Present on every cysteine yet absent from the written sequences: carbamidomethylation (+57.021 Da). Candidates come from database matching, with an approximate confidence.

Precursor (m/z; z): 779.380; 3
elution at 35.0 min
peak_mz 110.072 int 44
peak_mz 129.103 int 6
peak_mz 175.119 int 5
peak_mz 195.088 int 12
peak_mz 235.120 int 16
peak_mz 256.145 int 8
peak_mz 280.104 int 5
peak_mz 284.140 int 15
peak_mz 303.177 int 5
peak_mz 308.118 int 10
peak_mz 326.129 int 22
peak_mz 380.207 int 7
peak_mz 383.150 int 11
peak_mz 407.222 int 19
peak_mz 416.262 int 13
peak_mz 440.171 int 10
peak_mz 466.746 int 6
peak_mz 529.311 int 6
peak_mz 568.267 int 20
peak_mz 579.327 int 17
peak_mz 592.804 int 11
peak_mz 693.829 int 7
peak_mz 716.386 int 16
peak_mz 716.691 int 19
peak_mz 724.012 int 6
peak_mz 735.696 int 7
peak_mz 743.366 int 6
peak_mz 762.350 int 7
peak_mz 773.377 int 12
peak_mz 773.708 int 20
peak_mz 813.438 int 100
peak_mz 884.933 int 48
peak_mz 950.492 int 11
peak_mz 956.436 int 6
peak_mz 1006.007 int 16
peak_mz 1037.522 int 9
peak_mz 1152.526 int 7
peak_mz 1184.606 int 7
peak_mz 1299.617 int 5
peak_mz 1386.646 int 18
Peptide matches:
- MGHGGKPWVSDFSHPHYLAGR	very strong
Calculated monoisotopic mass: 2335.1069 Da
Intensity explained: 89%
Backbone bonds with an ion: 16 of 20
Source protein: Cytosolic non-specific dipeptidase (CNDP2, Q96KP4)
Protein positions: 378-398
Measured neutral mass: 2335.118 Da
Residues whose order the peaks leave open: P7-W8, V9-D11, A19-G20
Assigned peaks:
110.072	imm H
175.119	y1
195.088	int(GH)
235.120	int(HP)
256.145	int(PW-CO)
284.140	int(PW)
303.177	y3
308.118	b3-H2O
326.129	b3
380.207	int(HGGK)
383.150	b4
407.222	y7(2+)
416.262	y4
440.171	b5
568.267	b6
579.327	y5
592.804	y10(2+)
716.386	y6
716.691	y19(3+)
735.696	y20(3+)
743.366	y13(2+)
762.350	b14(2+)
773.377	prec-H2O(3+)
773.708	prec-NH3(3+)
813.438	y7
884.933	y15(2+)
950.492	y8
1006.007	y18(2+)
1037.522	y9
1152.526	b11
1184.606	y10

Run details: Sample species: Homo sapiens. Fragmentation was carried out by HCD.